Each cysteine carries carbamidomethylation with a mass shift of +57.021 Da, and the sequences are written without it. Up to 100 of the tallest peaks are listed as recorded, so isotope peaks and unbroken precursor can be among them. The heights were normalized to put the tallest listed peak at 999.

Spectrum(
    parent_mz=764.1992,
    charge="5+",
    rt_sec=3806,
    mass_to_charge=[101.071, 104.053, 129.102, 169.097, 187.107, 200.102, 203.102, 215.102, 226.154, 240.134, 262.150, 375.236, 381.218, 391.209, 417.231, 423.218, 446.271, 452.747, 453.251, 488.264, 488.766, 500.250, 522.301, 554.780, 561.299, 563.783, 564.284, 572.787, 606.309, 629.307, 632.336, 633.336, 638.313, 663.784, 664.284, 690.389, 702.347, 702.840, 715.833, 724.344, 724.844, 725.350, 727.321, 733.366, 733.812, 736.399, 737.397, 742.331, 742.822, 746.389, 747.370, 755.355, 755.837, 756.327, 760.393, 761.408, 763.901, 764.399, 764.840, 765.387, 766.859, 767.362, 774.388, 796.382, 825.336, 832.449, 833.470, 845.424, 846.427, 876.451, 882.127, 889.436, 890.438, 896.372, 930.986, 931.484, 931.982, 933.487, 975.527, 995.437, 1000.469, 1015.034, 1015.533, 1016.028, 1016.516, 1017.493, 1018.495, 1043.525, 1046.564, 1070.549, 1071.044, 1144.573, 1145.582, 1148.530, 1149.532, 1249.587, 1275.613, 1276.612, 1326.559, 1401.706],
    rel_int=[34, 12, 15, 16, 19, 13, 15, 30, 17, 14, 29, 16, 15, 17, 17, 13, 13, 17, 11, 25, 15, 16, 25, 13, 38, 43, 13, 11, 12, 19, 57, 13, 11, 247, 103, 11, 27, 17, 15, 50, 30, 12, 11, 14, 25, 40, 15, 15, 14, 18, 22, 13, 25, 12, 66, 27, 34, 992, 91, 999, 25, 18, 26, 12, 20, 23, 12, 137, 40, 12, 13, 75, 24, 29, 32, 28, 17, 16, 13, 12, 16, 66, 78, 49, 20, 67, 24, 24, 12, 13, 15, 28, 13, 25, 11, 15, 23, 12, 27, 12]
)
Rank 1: VDPKPAQPAAAQQTASVQPAPYKAPAATQTVDDVEKK 0.90
Modified residues: none; Elemental formula: C167H270N46O56; Calculated mass: 3815.9694 Da; Precursor error: -2.6 ppm; Intensity explained: 16%; Backbone bonds with an ion: 13 of 36; Order not shown by the fragments: V1-D2, P3-A6, Q12-Q18, P19-A20, P21-A24, P25-Q29, D32-K37
Ion assignments: imm(Q) (101.071), y1-H2O (129.102), a2 (187.107), b2 (215.102), int(PAA) (240.134), b8(2+) (417.231), b4-NH3 (423.218), b9(2+) (452.747), b9(2+) M+1 (453.251), b10(2+) (488.264), b10(2+) M+1 (488.766), int(PKPAQ) (522.301), y10-H2O(2+) (572.787), y6 (733.366), b7 (736.399), b7 M+1 (737.397), y7 (832.449), y17(2+) (930.986), y17(2+) M+1 (931.484), y17(2+) M+2 (931.982), y8 (933.487), b10 (975.527), y19(2+) (1015.034), y19(2+) M+1 (1015.533), y19(2+) M+2 (1016.028), y9-H2O (1043.525), b11 (1046.564), y31(3+) (1070.549), y10-H2O (1144.573), y10-H2O M+1 (1145.582), y13 (1401.706)
Another precursor seems to contribute: AYRPGTGAAPTTMQEQADALSR, charge 3, m/z 764.71; its peaks: y2 (262.150), y3 (375.236), b3 (391.209), y4 (446.271), y5 (561.299), y6 (632.336), y7 (760.393), b8 (774.388), b9 (845.424), y8 (889.436), y9 (1017.493), y10 (1148.530), y11 (1249.587), b13 (1275.613)

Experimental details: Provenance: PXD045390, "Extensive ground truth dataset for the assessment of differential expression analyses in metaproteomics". Digestion protease: trypsin. Instrument: Orbitrap Exploris 480 (fragmentation by HCD).